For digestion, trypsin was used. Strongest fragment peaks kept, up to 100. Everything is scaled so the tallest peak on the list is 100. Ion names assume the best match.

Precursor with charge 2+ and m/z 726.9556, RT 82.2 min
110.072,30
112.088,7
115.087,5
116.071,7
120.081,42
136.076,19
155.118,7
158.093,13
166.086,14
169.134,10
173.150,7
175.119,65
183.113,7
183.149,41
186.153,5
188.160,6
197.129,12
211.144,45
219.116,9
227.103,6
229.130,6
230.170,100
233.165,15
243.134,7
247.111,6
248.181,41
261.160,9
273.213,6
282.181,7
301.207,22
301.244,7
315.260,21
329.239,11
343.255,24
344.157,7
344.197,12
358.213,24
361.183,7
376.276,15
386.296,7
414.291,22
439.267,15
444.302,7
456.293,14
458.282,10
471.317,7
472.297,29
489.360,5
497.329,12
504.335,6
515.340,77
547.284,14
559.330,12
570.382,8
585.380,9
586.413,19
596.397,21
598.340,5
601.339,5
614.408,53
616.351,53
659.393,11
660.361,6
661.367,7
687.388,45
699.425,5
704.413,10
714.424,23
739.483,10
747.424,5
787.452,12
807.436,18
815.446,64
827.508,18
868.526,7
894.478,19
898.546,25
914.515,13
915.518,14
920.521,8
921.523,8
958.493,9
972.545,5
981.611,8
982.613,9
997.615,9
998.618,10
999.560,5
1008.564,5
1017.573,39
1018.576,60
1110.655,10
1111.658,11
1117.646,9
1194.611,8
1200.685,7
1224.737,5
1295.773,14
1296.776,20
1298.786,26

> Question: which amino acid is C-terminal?
Residue: arginine (R).

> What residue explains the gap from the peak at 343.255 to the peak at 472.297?
The spacing comes out at 129.042. That corresponds to glutamate (E), residue mass 129.043.

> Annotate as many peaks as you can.
tag ion 230.170, y1 175.119, b2 472.297, b6 898.546, b1 343.255, b4 714.424, a1 315.260, b5 827.508, y4-NH3 439.267, y4 456.293, y1-NH3 158.093, y10 isotope 1111.658, b7 isotope 998.618, y10 1110.655, y7 739.483, b7 997.615, y9 isotope 982.613, b3 585.380, y9 981.611, a2 444.302, y8 868.526, imm R-NH3 112.088, y2-NH3 229.130

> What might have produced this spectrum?
(+229.16)-LEIELAVPLAR
Est. probability: 0.99
Could also be: none close
Looks chimeric with: (+229.16)-VETGAQVM(+15.99)VPLFISVGER [z=3] - y3 361.183, b2 458.282, y5 547.284, b3 559.330, b4 616.351, b5 687.388, y7 807.436, b6 815.446, b7 914.515, y8 920.521, y9 1017.573